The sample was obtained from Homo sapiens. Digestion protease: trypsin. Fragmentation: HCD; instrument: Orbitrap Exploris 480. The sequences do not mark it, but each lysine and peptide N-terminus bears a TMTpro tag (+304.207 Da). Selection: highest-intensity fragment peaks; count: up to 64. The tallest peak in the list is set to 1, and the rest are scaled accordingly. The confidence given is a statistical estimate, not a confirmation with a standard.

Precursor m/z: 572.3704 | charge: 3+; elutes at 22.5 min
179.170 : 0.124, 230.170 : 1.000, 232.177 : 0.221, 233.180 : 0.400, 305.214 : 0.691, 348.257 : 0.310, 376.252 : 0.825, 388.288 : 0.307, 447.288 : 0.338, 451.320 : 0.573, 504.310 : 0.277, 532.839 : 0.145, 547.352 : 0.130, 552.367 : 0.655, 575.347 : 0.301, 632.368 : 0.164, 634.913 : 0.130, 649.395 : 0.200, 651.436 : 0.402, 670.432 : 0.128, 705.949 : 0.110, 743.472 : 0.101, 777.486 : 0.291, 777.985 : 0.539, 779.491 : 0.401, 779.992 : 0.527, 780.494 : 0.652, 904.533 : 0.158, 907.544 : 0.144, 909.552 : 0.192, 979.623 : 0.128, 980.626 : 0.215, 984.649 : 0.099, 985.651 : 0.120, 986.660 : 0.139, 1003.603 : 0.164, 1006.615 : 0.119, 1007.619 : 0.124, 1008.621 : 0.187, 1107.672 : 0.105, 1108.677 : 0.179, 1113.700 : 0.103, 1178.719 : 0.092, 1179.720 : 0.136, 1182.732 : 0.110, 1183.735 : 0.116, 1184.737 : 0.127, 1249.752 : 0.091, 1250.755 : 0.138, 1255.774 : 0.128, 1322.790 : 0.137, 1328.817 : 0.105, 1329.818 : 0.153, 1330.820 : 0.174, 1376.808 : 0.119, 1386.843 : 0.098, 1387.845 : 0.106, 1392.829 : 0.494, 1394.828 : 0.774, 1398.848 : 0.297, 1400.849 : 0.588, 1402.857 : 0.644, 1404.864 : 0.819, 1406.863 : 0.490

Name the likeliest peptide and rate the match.
AAGAGKVTK (almost certain, 99%)

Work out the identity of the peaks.
y1 +K at 451.320, y2 +T at 552.367, y3 +V at 651.436, y7^2 at 634.913, y8^2 +A at 670.432, b1 +A at 376.252, b2 +A at 447.288, b3 +G at 504.310, b4 +A at 575.347, b5 +G at 632.368, b6^2 +K at 532.839, a1 at 348.257, a4 at 547.352, cleaved tag at 305.214

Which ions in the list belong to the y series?
y1, y2, y3, y7 and y8.

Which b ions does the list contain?
b1, b2, b3, b4, b5 and b6.